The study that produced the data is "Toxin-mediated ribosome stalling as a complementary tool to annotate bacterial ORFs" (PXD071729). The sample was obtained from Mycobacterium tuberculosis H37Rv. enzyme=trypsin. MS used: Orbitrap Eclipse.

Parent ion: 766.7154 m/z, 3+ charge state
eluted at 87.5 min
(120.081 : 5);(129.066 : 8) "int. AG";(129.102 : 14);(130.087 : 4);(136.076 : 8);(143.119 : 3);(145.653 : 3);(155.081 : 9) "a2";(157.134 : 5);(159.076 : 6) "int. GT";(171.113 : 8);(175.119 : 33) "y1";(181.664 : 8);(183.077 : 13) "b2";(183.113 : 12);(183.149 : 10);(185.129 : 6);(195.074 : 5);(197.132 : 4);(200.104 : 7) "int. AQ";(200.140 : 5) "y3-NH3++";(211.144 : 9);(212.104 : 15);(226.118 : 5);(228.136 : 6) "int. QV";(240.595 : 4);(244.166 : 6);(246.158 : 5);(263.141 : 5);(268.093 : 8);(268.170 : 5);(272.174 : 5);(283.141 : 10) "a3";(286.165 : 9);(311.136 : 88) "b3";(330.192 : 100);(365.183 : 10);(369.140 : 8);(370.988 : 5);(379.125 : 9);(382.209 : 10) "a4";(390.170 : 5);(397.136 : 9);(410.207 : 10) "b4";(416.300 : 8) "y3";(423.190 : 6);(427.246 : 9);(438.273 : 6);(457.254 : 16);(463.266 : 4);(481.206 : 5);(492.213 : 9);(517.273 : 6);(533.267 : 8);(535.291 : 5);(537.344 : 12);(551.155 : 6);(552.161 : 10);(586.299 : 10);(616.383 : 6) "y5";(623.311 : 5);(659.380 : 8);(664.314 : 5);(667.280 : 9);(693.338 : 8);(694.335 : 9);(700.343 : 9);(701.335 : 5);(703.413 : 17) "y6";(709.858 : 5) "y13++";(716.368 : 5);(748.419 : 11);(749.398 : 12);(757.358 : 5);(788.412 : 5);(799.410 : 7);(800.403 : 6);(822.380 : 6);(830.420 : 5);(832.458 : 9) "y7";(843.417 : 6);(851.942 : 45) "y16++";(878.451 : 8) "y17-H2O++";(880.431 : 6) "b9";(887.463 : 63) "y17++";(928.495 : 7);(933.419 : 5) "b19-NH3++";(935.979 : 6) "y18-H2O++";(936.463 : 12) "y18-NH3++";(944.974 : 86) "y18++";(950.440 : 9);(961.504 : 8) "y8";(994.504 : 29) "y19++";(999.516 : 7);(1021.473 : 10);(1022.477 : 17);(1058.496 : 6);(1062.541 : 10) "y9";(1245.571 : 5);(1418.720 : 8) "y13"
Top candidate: (pyro)-QAQVDAGARPGTTTEESAELKR
Probability: 60%
Next best: (pyro)-QAQVDAGARPGTTTEESAEIKR, probability 35%
Mass alone cannot separate the I and L versions.
Observed mass: 2297.124 Da